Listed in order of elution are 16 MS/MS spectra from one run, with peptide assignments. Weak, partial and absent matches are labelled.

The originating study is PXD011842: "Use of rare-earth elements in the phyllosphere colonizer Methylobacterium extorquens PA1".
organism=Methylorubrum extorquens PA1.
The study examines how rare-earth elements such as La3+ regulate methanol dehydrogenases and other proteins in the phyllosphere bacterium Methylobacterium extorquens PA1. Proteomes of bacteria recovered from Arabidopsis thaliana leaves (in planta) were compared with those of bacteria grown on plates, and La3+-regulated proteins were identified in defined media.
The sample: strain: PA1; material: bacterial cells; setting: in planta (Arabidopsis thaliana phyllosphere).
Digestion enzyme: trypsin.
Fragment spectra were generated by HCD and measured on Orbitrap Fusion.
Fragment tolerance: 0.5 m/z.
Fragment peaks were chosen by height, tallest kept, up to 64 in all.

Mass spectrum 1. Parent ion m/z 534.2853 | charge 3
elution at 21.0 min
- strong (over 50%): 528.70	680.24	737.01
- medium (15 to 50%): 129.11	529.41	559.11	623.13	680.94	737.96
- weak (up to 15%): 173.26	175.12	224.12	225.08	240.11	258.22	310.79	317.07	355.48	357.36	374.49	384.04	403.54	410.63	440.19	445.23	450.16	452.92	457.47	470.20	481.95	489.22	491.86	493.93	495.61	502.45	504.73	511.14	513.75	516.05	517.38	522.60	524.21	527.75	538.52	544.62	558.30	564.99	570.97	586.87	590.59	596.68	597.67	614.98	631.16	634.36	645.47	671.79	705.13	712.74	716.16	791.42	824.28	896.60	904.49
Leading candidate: KLDEARNELASAQR
Confidence: very high, 99%
Error: +0.7 ppm; Protein match: Chaperone protein ClpB (clpB, A0AAX3WPL2)
Identified fragments: 175.12 is y1; 528.70 is p-H2O 3+; 558.30 is y10 2+; 570.97 is b10 2+; 623.13 is y11 2+; 645.47 is y6; 671.79 is y12-NH3 2+ or y12-H2O 2+; 680.24 is y12 2+; 705.13 is b13-H2O 2+; 737.01 is y13 2+

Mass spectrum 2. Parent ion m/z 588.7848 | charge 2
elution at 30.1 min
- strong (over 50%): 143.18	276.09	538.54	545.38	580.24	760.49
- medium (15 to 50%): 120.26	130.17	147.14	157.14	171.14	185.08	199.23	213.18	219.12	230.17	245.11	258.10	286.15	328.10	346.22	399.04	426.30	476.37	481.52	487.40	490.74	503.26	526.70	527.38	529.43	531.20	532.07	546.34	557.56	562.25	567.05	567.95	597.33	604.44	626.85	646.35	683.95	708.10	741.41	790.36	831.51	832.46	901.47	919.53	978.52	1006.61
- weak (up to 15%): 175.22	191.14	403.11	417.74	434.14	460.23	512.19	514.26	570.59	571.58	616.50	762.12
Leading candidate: TPFANTPGDTR
Confidence: very high, 99%
Error: -1.7 ppm
Identified fragments: 120.26 is imm(F); 157.14 is y1-H2O; 171.14 is a2; 175.22 is y1; 199.23 is b2; 276.09 is y2; 328.10 is b3-H2O; 346.22 is b3; 514.26 is b5-NH3; 531.20 is b5; 538.54 is y10 2+; 545.38 is y5; 546.34 is y5 iso1; 580.24 is p-H2O 2+; 646.35 is y6; 760.49 is y7; 831.51 is y8; 901.47 is b9; 978.52 is y9

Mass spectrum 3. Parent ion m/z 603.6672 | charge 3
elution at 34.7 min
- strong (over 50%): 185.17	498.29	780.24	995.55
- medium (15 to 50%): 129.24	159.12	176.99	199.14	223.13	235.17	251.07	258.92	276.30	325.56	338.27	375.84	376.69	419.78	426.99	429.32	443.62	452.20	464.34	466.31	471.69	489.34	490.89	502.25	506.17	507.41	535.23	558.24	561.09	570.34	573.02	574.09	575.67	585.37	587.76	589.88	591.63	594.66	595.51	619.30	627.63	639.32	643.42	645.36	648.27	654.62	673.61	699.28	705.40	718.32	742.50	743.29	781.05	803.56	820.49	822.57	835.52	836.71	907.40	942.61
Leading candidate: HILVESEDEAKKIAAR
Confidence: high, 90%
Error: +0.3 ppm
Identified fragments: 159.12 is y3 2+; 223.13 is a2; 251.07 is b2; 498.29 is b13 3+; 558.24 is y5 or y15 3+; 673.61 is y12 2+; 780.24 is y14 2+; 836.71 is y15 2+

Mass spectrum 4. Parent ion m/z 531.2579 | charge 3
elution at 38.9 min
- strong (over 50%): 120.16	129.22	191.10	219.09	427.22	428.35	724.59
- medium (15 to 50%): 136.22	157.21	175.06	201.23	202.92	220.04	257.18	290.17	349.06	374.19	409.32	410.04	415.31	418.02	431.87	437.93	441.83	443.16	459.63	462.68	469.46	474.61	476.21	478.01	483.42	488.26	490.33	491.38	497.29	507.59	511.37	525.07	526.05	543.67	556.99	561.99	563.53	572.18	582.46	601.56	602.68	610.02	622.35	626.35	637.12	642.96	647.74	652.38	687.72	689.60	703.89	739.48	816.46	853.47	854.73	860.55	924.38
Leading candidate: AFATGGYANLENAHR
Confidence: very high, 99%
Error: -1.3 ppm
Identified fragments: 120.16 is imm(F); 136.22 is imm(Y); 175.06 is y1; 191.10 is a2; 201.23 is b2-H2O; 219.09 is b2; 290.17 is b3; 427.22 is y7 2+ or b9 2+; 462.68 is y8 2+; 497.29 is y4; 601.56 is y11 2+; 626.35 is y5; 687.72 is y13 2+; 739.48 is y6; 853.47 is y7 or b9; 924.38 is y8

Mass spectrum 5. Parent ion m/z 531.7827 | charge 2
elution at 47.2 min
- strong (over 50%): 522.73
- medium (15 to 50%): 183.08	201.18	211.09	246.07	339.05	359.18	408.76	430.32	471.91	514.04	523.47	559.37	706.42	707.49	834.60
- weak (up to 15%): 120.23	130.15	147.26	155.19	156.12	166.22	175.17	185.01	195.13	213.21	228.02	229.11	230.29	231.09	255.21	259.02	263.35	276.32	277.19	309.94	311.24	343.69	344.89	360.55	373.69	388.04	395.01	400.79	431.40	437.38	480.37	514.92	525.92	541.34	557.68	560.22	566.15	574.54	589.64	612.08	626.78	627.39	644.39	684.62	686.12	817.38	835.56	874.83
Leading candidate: EVQFEAIAR
Confidence: very high, 99%
Error: +0.3 ppm
Identified fragments: 120.23 is imm(F); 175.17 is y1; 201.18 is a2; 211.09 is b2-H2O; 229.11 is b2; 246.07 is y2; 339.05 is b3-H2O; 359.18 is y3; 408.76 is y7-H2O 2+; 430.32 is y4; 431.40 is y4 iso1; 522.73 is p-H2O 2+; 541.34 is y5-H2O; 559.37 is y5; 560.22 is y5 iso1; 706.42 is y6; 707.49 is y6 iso1; 834.60 is y7; 835.56 is y7 iso1

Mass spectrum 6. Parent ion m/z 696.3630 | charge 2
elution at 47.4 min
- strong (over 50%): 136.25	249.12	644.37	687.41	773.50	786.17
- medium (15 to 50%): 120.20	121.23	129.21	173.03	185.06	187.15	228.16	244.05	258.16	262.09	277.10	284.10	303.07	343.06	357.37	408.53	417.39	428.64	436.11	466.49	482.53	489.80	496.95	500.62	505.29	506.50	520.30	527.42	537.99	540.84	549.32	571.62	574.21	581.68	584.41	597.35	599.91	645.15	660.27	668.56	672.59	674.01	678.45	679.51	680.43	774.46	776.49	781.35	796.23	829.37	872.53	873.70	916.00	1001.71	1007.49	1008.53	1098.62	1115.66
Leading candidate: YLNEVEGGINGVK
Confidence: very high, 99%
Error: +1.6 ppm
Identified fragments: 129.21 is y1-H2O; 228.16 is y2-H2O; 249.12 is a2; 277.10 is b2; 417.39 is y4; 520.30 is b4; 644.37 is y7; 687.41 is p-H2O 2+; 773.50 is y8; 774.46 is y8 iso1; 872.53 is y9; 873.70 is y9 iso1; 1001.71 is y10; 1098.62 is y11-NH3; 1115.66 is y11

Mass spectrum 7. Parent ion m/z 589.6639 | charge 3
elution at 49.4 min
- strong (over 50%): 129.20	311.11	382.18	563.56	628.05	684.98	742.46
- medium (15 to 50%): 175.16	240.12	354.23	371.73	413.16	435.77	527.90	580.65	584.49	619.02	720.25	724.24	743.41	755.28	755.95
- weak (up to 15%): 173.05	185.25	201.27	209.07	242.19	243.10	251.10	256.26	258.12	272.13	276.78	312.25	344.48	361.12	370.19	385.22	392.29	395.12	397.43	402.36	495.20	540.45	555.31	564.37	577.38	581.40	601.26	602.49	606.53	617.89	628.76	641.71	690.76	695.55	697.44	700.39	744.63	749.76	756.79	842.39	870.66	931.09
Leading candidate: EQAAIEAALKPQGVSVR
Confidence: very high, 99%
Error: +0.7 ppm
Identified fragments: 175.16 is y1; 240.12 is b2-H2O; 258.12 is b2; 311.11 is b3-H2O; 361.12 is y3; 382.18 is b4-H2O; 435.77 is y8 2+; 495.20 is b5-H2O; 527.90 is y10 2+; 563.56 is y11 2+; 628.05 is y12 2+; 720.25 is y14 2+; 742.46 is y7; 743.41 is y7 iso1; 870.66 is y8

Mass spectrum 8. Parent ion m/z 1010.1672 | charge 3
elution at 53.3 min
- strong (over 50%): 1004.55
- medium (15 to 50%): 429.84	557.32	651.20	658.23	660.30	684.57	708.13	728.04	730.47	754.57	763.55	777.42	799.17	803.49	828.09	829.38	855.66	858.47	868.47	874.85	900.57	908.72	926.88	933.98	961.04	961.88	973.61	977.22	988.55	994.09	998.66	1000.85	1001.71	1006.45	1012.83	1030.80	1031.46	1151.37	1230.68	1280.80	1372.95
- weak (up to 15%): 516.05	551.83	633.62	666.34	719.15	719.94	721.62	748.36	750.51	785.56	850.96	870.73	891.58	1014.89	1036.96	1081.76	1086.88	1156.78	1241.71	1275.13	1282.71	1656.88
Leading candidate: EAVRPEEGESETASALAASLGDKPVQGSSR
Confidence: high, 90%
Error: +1.7 ppm
Identified fragments: 429.84 is y8 2+; 516.05 is y10 2+; 730.47 is y7; 763.55 is b15-H2O 2+; 829.38 is b16 2+; 855.66 is b17-H2O 2+; 868.47 is b8; 908.72 is y19 2+; 973.61 is y9; 1004.55 is p-H2O 3+; 1230.68 is y12; 1656.88 is b16

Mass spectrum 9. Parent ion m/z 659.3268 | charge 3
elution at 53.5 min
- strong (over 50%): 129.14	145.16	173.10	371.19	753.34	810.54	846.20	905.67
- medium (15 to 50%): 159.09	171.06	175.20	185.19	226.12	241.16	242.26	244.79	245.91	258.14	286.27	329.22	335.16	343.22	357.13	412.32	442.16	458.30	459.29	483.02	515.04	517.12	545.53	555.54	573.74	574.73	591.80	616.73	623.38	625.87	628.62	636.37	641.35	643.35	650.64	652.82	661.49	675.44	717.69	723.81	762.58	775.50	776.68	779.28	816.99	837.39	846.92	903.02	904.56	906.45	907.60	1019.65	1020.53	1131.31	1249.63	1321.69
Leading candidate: TAIADAIAETGAESPKDMGK
Confidence: very high, 99%
Error: +0.9 ppm
Identified fragments: 129.14 is y1-H2O; 145.16 is a2; 173.10 is b2; 258.14 is a3; 286.27 is b3; 335.16 is y3; 357.13 is b4; 675.44 is y6; 717.69 is y14 2+; 753.34 is y15 2+; 762.58 is y7; 810.54 is y16 2+; 846.20 is y17 2+; 1019.65 is y10; 1020.53 is y10 iso1; 1249.63 is y12

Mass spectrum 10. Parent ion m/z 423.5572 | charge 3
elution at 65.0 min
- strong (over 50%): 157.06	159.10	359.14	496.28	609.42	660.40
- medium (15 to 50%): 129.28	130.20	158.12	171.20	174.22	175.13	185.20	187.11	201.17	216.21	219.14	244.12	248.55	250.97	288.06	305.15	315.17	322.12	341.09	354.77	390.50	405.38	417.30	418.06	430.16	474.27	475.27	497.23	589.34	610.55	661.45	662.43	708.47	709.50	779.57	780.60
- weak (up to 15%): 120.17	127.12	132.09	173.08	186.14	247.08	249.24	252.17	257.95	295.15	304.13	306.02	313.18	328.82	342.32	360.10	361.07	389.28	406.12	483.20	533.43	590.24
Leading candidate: MDGWAVLHAIR
Confidence: very high, 99%
Error: +0.2 ppm
Identified fragments: 157.06 is y1-H2O; 159.10 is imm(W); 175.13 is y1; 219.14 is a2; 247.08 is b2; 288.06 is y2; 304.13 is b3; 305.15 is y5 2+; 354.77 is y6 2+; 359.14 is y3; 360.10 is y3 iso1; 390.50 is y7 2+; 496.28 is y4; 497.23 is y4 iso1; 609.42 is y5; 610.55 is y5 iso1; 660.40 is b6; 661.45 is b6 iso1; 708.47 is y6; 779.57 is y7

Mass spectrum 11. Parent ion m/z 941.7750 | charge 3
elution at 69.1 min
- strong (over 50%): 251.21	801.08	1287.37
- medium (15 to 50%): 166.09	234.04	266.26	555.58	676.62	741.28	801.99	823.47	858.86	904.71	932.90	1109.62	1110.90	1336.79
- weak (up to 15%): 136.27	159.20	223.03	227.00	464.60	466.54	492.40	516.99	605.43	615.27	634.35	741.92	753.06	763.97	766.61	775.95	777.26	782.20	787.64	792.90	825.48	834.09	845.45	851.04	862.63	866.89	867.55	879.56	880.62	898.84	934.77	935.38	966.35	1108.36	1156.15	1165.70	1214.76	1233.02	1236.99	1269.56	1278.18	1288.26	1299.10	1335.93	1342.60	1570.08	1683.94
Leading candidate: IHPEQGEYWDSPSSTMVHLYGYVK
Confidence: high, 90%
Error: +0.8 ppm
Identified fragments: 136.27 is imm(Y); 159.20 is imm(W); 234.04 is y4 2+; 251.21 is b2; 466.54 is y4; 555.58 is y9 2+; 605.43 is b5; 634.35 is a6; 741.28 is y13 2+; 763.97 is b13 2+; 775.95 is y14-H2O 2+; 879.56 is y7; 935.38 is y16 2+; 1109.62 is y9; 1278.18 is y22-H2O 2+; 1287.37 is y22 2+; 1342.60 is b11; 1683.94 is y15

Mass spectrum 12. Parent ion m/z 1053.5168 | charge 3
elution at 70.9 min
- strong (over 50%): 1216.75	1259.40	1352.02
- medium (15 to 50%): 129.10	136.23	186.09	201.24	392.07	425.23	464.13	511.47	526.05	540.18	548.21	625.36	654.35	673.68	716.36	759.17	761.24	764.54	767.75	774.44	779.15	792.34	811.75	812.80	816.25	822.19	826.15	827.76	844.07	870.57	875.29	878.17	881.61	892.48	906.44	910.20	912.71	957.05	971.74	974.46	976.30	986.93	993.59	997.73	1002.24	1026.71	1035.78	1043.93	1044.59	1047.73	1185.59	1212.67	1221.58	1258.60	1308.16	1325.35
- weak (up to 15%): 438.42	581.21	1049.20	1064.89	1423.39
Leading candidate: GQTGLSVAFDLPTQTGYDPDHELARGEVGK
Confidence: high, 90%
Error: -1.0 ppm; Protein match: Protein meaA (KEC54_01200, A0AAX3WFR7)
Identified fragments: 129.10 is y1-H2O; 136.23 is imm(Y); 186.09 is b2; 625.36 is b7-H2O; 654.35 is y12 2+; 716.36 is y7; 759.17 is b15 2+; 822.19 is y15 2+; 976.30 is b10; 986.93 is y18 2+; 1035.78 is y19 2+; 1047.73 is p-H2O 3+; 1258.60 is y23 2+; 1308.16 is y24 2+; 1352.02 is y25 2+

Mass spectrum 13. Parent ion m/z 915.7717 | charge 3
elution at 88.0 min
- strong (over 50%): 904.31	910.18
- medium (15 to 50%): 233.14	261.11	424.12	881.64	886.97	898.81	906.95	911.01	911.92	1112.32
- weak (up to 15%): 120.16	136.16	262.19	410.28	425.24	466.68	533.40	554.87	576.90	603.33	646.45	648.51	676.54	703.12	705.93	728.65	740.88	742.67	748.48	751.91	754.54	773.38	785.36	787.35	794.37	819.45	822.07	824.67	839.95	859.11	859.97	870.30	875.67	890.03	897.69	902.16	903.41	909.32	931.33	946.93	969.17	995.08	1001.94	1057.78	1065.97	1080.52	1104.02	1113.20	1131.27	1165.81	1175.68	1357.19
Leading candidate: LFYVPSNEWGM[+15.9949]DLWNEPVNYKK
Confidence: low, 45%
Competing matches: LFYVPSNEWGM[+15.9949]DIWNEPVNYKK (low, 45%)
Identified fragments, assuming the first: 120.16 is imm(F); 136.16 is imm(Y); 233.14 is a2; 261.11 is b2; 424.12 is b3; 425.24 is b3 iso1; 748.48 is y6; 898.81 is y14 2+; 910.18 is p-H2O 3+; 1112.32 is y18 2+; 1175.68 is b10-H2O

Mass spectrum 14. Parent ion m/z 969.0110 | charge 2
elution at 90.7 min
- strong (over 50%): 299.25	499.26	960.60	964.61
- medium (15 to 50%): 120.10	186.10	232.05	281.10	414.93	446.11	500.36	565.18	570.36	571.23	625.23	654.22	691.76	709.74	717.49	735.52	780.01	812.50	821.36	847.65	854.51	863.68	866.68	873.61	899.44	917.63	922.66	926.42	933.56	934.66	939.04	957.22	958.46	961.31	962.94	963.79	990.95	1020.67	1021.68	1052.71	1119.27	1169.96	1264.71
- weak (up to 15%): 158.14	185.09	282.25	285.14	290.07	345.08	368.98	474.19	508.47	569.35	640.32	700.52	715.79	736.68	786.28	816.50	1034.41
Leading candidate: NALFLDGSVSSLYAPGLGR
Confidence: very high, 99%
Error: +1.0 ppm
Identified fragments: 120.10 is imm(F); 158.14 is a2 or y1-NH3; 186.10 is b2; 232.05 is y2; 281.10 is b3-H2O; 299.25 is b3; 345.08 is y3; 446.11 is b4; 499.26 is y5; 500.36 is y5 iso1; 570.36 is y6; 571.23 is y6 iso1; 899.44 is b9-H2O; 917.63 is b9; 933.56 is y9; 1020.67 is y10

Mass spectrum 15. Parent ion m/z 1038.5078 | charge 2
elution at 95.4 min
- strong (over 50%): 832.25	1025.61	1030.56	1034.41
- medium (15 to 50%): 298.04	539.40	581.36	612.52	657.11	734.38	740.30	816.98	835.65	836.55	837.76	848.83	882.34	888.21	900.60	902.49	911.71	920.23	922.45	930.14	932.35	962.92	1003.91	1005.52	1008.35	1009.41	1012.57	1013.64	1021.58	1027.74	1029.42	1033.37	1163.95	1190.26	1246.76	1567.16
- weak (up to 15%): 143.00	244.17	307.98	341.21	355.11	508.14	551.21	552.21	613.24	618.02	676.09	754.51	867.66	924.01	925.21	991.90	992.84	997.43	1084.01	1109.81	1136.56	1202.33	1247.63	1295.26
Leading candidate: AAAPEAGDDAVVNGLLSAFC[+57.0215]K
Confidence: high, 90%
Error: +0.8 ppm; Protein match: Putative cytochrome c, putative exported protein (TK0001_0364, A0A2N9AHZ0)
Identified fragments: 143.00 is b2; 508.14 is y4-NH3; 612.52 is y5; 932.35 is y18 2+; 1029.42 is p-H2O 2+

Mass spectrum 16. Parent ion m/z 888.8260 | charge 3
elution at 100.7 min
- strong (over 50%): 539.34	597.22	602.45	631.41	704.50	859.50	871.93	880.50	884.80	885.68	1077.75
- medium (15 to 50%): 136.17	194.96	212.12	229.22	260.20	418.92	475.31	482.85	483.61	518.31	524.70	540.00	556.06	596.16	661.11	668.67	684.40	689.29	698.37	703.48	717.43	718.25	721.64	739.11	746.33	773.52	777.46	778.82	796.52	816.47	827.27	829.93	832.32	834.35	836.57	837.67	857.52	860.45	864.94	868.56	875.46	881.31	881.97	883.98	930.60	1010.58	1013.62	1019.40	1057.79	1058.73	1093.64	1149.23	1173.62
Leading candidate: RPGLILADIQLADGSSGLDAVNDLLK
Confidence: high, 90%
Error: +2.5 ppm; Protein match: Regulatory protein PhyR (phyR, A0A1S1P885)
Identified fragments: 260.20 is y2; 418.92 is b8 2+; 475.31 is b9 2+; 539.34 is b10 2+; 596.16 is b11 2+; 602.45 is y5; 631.41 is b12 2+; 684.40 is y6-NH3; 689.29 is b13 2+; 703.48 is b7-H2O; 717.43 is b14 2+; 721.64 is b7; 836.57 is b8; 1057.79 is y10; 1058.73 is y10 iso1; 1077.75 is b10